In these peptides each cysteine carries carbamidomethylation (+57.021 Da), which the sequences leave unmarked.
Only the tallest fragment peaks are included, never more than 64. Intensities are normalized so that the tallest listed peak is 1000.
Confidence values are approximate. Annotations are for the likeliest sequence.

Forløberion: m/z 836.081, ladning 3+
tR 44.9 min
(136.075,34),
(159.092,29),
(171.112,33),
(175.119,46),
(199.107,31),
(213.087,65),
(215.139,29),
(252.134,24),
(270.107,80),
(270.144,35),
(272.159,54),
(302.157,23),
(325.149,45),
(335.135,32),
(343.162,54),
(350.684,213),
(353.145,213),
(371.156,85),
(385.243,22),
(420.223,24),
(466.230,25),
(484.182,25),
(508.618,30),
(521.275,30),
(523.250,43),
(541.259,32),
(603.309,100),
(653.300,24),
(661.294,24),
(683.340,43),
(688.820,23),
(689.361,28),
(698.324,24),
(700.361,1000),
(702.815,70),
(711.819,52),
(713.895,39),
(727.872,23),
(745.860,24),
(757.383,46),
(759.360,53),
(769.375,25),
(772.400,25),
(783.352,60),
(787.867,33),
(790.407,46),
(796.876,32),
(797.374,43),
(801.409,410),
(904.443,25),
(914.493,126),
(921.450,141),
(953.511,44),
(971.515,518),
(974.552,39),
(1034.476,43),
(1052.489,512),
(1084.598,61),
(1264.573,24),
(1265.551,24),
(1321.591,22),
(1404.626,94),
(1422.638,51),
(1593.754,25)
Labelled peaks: 175.119: y1+, 603.309: y5+, 302.157: y5++, 700.361: y6+, 350.684: y6++, 801.409: y7+, 914.493: y8+, 971.515: y9+, 1084.598: y10+, 727.872: y14++, 199.107: b2+, 270.144: b3+, 521.275: b6+, 689.361: b8+, 790.407: b9+, 921.450: b10+, 1052.489: b11+, 1264.573: b13+, 1321.591: b14+, 1422.638: b15+, 683.340: y6-NH3+, 953.511: y9-H2O+, 252.134: b3-H2O+, 772.400: b9-H2O+, 1034.476: b11-H2O+, 1404.626: b15-H2O+, 171.112: a2+, 213.087: int(PD), 215.139: int(TL), 270.107: int(PDG), 272.159: int(GTL), 371.156: int(PDGT), 385.243: int(TLGL), 420.223: int(PAPPG), 541.259: int(PDGTLG)
Peptide matches:
1. TPAPPGPATMMPDGTLGLTPPTTER: 99%
Bond coverage: 16 of 24
Protein: Non-POU domain-containing octamer-binding protein (NONO, Q15233)
Observed mass: 2505.221 Da

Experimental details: The sample was taken from Homo sapiens. Precursors were fragmented using HCD.